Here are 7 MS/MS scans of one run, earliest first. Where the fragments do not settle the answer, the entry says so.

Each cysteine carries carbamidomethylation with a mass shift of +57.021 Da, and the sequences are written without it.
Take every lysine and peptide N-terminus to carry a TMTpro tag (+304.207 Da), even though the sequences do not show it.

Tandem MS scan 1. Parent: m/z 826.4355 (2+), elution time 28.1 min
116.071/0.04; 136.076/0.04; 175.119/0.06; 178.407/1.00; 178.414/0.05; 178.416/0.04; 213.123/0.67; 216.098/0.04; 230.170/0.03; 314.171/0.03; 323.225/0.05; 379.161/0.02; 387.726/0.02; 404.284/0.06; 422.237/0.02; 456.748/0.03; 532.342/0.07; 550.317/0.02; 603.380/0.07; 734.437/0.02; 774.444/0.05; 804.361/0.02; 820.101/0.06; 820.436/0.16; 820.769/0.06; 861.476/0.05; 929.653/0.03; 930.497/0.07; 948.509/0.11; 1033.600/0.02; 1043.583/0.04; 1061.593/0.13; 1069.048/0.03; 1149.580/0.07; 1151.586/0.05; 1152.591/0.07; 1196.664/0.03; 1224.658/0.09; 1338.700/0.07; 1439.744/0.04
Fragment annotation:
y2+	213.123
b8+	1061.593
b7+	948.509
b9+	1224.658
b7-H2O+	930.497
b2+	532.342
b10+	1338.700
b3+	603.380
b1+	404.284
b5+	774.444
b6+	861.476
int NT	216.098
b8-H2O+	1043.583
y1+	116.071
Y immonium	136.076
b11+	1439.744
y3+	314.171
a9+	1196.664
int YNT	379.161
a8+	1033.600
Peptide: VQAGNSSLYNTPP
Reliability: 99%
Precursor mass error: +1.6 ppm | Residues whose order the peaks leave open: G4-N5

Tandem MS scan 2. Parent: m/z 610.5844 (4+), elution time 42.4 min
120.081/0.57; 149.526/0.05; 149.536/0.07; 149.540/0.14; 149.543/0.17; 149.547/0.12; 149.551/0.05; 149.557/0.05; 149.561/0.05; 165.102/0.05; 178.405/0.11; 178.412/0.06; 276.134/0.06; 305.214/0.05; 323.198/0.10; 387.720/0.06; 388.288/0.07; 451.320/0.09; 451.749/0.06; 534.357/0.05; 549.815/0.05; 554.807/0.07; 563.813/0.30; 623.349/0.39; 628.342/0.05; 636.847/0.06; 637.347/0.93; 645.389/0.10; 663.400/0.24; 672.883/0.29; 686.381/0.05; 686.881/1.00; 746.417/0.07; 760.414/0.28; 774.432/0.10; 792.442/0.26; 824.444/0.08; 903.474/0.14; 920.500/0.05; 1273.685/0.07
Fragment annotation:
b10++	686.881
b9++	637.347
F immonium	120.081
b8++	563.813
b11++	760.414
y4+	792.442
y3+	663.400
y5-NH3+	903.474
y3-H2O++	323.198
y3-H2O+	645.389
y4-H2O+	774.432
y1+	451.320
b12++	824.444
b9+	1273.685
b8-H2O++	554.807
y5-H2O++	451.749
y4-H2O++	387.720
int FQ	276.134
cleaved tag	305.214
y5+	920.500
y2+	534.357
b9-H2O++	628.342
Peptide: ERPPAPSSFVFQEET[Dehydrated]K
Reliability: 85%
Other possibilities: ERPPAPSSFVFQEE[Dehydrated]TK [5%]
The site of the modification is ambiguous.
Precursor mass error: -0.3 ppm | Residues whose order the peaks leave open: E1-S8

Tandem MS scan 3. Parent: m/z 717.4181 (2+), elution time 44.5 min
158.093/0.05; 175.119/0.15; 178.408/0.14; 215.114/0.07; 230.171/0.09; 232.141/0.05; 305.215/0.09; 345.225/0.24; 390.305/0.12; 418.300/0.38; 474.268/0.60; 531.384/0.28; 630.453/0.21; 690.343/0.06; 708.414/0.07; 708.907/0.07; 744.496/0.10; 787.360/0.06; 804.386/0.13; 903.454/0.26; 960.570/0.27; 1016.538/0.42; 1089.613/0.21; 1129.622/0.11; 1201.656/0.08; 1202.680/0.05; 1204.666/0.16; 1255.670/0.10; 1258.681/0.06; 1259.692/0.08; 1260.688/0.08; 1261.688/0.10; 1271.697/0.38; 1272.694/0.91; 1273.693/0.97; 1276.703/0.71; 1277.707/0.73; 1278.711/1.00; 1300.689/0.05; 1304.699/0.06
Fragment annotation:
y4+	474.268
y9+	1016.538
b1+	418.300
b2+	531.384
b6+	960.570
y8+	903.454
y3+	345.225
b3+	630.453
b7+	1089.613
y1+	175.119
y7+	804.386
a1+	390.305
b4+	744.496
cleaved tag	305.215
precursor-NH3++	708.907
precursor-H2O++	708.414
y2-NH3+	215.114
y6+	690.343
y7-NH3+	787.360
y1-NH3+	158.093
y2+	232.141
Peptide: LIVNTDELGR
Reliability: 99%
Precursor mass error: +0.4 ppm | Residues whose order the peaks leave open: T5-D6

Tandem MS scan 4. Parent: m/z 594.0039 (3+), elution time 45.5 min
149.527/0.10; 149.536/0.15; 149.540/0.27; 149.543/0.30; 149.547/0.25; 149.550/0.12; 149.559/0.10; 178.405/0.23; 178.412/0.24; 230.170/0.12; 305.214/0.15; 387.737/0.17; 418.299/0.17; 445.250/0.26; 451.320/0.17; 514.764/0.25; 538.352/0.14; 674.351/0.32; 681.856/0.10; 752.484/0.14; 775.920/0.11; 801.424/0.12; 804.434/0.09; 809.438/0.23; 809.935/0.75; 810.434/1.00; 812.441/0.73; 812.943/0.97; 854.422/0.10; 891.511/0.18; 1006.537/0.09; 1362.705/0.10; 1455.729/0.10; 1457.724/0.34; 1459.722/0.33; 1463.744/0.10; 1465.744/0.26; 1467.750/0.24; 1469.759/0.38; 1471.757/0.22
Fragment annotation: -
Peptide: none found

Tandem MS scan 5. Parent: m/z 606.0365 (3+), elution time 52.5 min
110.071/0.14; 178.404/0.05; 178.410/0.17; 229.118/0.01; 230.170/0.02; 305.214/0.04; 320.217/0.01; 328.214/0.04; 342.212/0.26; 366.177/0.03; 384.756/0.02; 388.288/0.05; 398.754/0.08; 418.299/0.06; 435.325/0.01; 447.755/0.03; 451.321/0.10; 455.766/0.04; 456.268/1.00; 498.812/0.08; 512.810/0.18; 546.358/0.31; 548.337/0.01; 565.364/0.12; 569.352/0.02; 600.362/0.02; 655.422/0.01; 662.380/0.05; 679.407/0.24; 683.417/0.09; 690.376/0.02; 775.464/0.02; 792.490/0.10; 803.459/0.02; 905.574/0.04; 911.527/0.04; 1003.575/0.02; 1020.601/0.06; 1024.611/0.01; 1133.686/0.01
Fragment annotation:
b5++	456.268
b2+	546.358
b3++	342.212
y3+	679.407
b6++	512.810
H immonium	110.071
y2+	565.364
y1+	451.321
y4+	792.490
b3+	683.417
b4++	398.754
b1+	418.299
y6+	1020.601
y3-NH3+	662.380
cleaved tag	305.214
y5+	905.574
b5+	911.527
int HLD	366.177
b5-NH3++	447.755
precursor-NH3+++	600.362
b7++	569.352
y6-NH3+	1003.575
y4-NH3+	775.464
b6+	1024.611
int LD	229.118
a3+	655.422
y7+	1133.686
y2-NH3+	548.337
Peptide: LQHLDLLNNK
Reliability: 99%
Precursor mass error: +0.7 ppm | Residues whose order the peaks leave open: none

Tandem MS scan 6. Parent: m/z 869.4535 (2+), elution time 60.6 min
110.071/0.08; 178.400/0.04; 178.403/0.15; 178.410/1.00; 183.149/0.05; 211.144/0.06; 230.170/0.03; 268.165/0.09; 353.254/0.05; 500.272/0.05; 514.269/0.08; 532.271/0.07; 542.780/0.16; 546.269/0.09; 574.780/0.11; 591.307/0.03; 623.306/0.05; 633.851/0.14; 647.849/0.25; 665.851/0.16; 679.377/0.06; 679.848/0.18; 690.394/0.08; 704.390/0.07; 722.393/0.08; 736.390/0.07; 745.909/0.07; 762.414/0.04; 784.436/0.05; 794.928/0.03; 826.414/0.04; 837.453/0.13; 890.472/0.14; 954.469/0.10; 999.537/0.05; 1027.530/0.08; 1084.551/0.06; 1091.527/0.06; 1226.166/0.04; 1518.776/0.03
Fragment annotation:
b9++	679.848
b5-CH4SO+	890.472
precursor-CH4SO++	837.453
b7++	574.780
b5+	954.469
b6++	546.269
int GPL	268.165
H immonium	110.071
b6-CH4SO+	1027.530
b10++	736.390
b6+	1091.527
b7-CH4SO+	1084.551
b3+	679.377
b8++	623.306
y7+	784.436
b4+	826.414
b4-CH4SO+	762.414
Peptide: TICM[Oxidation]QHGPLLTF
Reliability: 50%
Other possibilities: TLCM[Oxidation]QHGPLITF [50%]
These differ only by I and L, which have the same mass.

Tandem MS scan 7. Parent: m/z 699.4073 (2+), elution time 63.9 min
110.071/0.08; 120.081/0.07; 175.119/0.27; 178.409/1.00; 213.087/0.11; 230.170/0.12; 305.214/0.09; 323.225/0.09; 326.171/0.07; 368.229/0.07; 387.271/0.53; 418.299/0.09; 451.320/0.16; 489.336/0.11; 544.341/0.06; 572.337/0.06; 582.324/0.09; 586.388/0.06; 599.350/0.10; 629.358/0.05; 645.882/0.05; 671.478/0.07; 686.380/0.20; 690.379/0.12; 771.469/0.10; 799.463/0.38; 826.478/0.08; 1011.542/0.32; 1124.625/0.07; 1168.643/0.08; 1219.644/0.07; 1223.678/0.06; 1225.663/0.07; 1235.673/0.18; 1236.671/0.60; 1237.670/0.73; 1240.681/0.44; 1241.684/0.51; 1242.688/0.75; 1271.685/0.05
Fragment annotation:
y3+	387.271
b6+	799.463
b8+	1011.542
y1+	175.119
b5+	686.380
y5+	599.350
a6+	771.469
cleaved tag	305.214
y5-NH3+	582.324
y8+	826.478
b9+	1124.625
int LPD	326.171
b3+	572.337
a3+	544.341
b4+	629.358
Peptide: D[Dehydrated]GLGGLPDIVR
Reliability: 85%
Other possibilities: other [15%]
Precursor mass error: +0.1 ppm | Residues whose order the peaks leave open: D1-L3, P7-D8

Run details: Sample: Homo sapiens. Experimental condition: strain: HCT116; material: cell lysate; extract: soluble fraction after 48-58 °C heat gradient; multiplexed treatments: water control, O-acetyl-ADP-ribose, ADP-ribose, nicotinamide, NAD, AMP (1 mM each). Protein digestion was performed with trypsin. MS instrument: Orbitrap Fusion Lumos | fragmentation: HCD.